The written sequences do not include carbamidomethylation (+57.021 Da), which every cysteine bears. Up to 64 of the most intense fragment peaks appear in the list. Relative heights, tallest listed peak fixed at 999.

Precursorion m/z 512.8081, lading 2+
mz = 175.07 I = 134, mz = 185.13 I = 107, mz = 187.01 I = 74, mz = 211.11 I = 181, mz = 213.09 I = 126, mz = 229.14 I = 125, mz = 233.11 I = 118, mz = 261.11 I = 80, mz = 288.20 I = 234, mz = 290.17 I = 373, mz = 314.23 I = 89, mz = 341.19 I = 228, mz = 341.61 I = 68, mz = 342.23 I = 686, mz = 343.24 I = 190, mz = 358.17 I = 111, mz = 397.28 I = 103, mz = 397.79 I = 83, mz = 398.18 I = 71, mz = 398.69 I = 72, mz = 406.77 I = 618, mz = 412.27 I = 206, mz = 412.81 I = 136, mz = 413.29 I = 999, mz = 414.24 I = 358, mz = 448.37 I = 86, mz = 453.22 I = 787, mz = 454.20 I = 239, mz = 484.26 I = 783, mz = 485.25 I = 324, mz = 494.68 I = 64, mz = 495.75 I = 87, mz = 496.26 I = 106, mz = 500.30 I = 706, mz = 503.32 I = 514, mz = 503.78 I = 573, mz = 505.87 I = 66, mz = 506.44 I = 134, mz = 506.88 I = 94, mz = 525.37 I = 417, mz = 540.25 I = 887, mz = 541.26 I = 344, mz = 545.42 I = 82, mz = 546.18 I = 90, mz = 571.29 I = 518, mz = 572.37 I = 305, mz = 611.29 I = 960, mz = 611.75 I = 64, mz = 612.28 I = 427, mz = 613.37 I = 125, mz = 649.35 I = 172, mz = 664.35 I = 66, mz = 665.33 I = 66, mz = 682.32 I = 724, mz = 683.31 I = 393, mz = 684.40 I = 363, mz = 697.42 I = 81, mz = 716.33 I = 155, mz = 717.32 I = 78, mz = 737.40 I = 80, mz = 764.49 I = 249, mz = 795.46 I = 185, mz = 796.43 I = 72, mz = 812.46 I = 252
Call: LVQALPDLR
Reliability: very high, 99%
Mods: none | Elemental formula: C46H81N13O13 | Explained intensity: 26% | From protein: MI domain-containing protein (AB1Y20_012040, A0AB34IN14) | Protein positions: 470-478 | Order taken from the database: L1-V2, P6-D7
Fragment matches:
- 175.07: y1+
- 185.13: a2+
- 213.09: b2+
- 288.20: y2+
- 341.19: b3+
- 406.77: y7++
- 412.27: b4+
- 500.30: y4+
- 503.78: p-H2O++
- 525.37: b5+
- 613.37: y5+
- 684.40: y6+
- 737.40: b7+
- 795.46: y7-NH3+
- 796.43: y7-NH3+ M+1
- 812.46: y7+

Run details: The biological source of the sample is Prymnesium parvum. Conditions of this sample: strain: 12B1; material: lyophilized cell pellet; extract: tryptic peptides (urea/SDS lysate). Cleaved with trypsin. Fragmentation was carried out by CID, with Orbitrap Fusion as the instrument. Fragment m/z values are accurate only to about 0.5.